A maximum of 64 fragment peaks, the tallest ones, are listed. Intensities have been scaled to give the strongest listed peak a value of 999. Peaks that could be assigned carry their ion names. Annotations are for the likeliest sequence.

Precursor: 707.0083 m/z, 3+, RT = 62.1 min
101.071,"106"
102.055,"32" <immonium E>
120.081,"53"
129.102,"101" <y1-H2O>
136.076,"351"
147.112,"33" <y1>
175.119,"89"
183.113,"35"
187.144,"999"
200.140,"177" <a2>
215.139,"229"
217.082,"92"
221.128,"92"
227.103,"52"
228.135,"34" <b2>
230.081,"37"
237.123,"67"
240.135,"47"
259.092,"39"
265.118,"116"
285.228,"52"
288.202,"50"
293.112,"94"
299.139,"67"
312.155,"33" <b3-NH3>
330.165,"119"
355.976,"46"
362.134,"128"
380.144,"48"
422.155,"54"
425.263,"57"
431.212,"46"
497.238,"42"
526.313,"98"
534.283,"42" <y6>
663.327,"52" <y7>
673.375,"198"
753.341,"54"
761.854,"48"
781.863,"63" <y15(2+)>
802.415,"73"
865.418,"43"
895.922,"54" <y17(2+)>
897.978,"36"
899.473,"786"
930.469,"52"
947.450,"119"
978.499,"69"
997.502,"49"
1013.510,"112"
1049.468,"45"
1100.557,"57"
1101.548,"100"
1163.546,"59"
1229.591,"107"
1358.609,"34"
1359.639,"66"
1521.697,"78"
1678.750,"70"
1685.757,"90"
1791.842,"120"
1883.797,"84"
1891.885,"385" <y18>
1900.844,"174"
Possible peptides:
1. NLTLDERDAEADLEGSSGVK: 90%
Modifications: none
Formula: C86H143N25O37
Calculated monoisotopic mass: 2118.0077 Da
Precursor error: -2.2 ppm
Cleavages seen: 6 of 19
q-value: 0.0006
Protein match: Male fertility factor kl5 (kl-5, Q5LJN5)
Location: 1100-1119
Neutral mass: 2118.003 Da
Probably mixed in: TLDTYYEESNPEFTHLR (3+, m/z 705.66): y1 175.12, b2 215.14, y2 288.20, b3 330.17, y3 425.26, b4 431.21, y5 673.38, y6 802.42, y7 899.47, y8 1013.51, y10 1229.59, y12 1521.70

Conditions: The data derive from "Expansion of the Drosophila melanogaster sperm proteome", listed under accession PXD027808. Taxon: Drosophila melanogaster. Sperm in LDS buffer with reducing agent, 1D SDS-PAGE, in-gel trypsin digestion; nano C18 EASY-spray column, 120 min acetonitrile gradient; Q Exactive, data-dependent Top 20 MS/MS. The sample: strain: w1118; material: sperm from seminal vesicles; time: 7 days old; medium: cornmeal medium. The enzyme used for digestion was trypsin. Tandem mass spectra were obtained on Q Exactive.